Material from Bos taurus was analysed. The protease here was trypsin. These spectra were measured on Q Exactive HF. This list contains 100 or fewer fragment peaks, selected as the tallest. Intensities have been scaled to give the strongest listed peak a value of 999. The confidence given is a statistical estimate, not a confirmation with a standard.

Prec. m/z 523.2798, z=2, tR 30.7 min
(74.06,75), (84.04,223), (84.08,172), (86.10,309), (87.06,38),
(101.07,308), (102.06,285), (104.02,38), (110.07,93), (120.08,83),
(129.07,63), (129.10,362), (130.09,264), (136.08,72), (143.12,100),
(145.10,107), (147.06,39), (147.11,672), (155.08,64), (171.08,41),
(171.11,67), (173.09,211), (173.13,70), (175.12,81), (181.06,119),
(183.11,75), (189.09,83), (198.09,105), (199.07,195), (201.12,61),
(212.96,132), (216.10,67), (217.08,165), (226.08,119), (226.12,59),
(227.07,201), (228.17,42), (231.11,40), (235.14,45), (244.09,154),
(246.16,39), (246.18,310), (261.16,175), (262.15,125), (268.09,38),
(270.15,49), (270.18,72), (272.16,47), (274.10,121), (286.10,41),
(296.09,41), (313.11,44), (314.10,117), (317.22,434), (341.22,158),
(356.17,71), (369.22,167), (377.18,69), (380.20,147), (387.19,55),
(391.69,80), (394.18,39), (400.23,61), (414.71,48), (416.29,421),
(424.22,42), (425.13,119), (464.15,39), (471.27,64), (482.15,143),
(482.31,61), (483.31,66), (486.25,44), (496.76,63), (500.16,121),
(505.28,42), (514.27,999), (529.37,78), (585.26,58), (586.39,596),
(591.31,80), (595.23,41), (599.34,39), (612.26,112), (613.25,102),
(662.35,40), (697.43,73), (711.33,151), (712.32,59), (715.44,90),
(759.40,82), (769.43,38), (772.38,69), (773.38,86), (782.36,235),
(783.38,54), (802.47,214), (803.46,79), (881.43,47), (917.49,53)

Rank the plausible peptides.
1. QDSEGIVAVK	99%

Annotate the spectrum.
84.04,E-H2O immonium
84.08,K-NH3 immonium
86.10,L/I immonium
101.07,a1
102.06,E immonium
129.10,y1-H2O
130.09,y1-NH3
143.12,int GI-CO
147.11,y1
171.11,int GI
189.09,int SE-CO
199.07,int SE-H2O
216.10,a2
217.08,int SE
226.08,b2-H2O
227.07,b2-NH3
228.17,y2-H2O
244.09,b2
246.18,y2
270.18,int GIV
274.10,int SEG
313.11,b3-H2O
314.10,b3-NH3
317.22,y3
341.22,int GIVA
416.29,y4
500.16,b5-NH3
514.27,precursor-H2O++
529.37,y5
586.39,y6
612.26,b6-H2O
613.25,b6-NH3
697.43,y7-H2O
711.33,b7-H2O
712.32,b7-NH3
715.44,y7
782.36,b8-H2O
802.47,y8
917.49,y9

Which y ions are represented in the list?
y1, y2, y3, y4, y5, y6, y7, y8 and y9.